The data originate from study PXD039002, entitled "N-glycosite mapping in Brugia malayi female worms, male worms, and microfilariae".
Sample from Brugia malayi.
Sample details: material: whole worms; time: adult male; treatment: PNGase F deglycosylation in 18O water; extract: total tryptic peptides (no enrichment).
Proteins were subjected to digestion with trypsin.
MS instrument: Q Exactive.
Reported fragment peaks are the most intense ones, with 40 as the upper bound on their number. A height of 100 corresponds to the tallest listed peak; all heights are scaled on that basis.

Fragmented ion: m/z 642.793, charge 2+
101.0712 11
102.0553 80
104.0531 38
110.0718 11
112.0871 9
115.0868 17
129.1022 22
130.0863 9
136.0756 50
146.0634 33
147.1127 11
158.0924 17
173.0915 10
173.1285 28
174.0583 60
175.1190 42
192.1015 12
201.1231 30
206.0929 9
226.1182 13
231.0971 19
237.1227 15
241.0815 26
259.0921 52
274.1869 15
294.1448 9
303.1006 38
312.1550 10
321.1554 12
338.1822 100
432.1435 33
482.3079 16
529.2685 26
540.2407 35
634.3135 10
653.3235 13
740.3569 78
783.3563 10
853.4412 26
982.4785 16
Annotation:
| m/z | ion |
|---|---|
| 102.0553 | Imm-E |
| 104.0531 | Imm-M |
| 112.0871 | Imm-R-NH3 |
| 136.0756 | Imm-Y |
| 146.0634 | a_1+ |
| 158.0924 | y_1-NH3+ |
| 173.1285 | IS-CO internal |
| 174.0583 | b_1+ |
| 175.1190 | y_1+ |
| 201.1231 | IS internal |
| 231.0971 | EE-CO internal |
| 241.0815 | EE-H2O internal |
| 259.0921 | EE internal |
| 303.1006 | b_2+ |
| 321.1554 | y_2-NH3+ |
| 338.1822 | y_2+ |
| 432.1435 | b_3+ |
| 540.2407 | y_4+ |
| 653.3235 | y_5+ |
| 740.3569 | y_6+ |
| 853.4412 | y_7+ |
| 982.4785 | y_8+ |
Candidate: [Acetyl]-MEEISISDYR (99%)
Calculated mass: 1283.5704 Da | Matched intensity: 78% | Order not shown by the fragments: S7-D8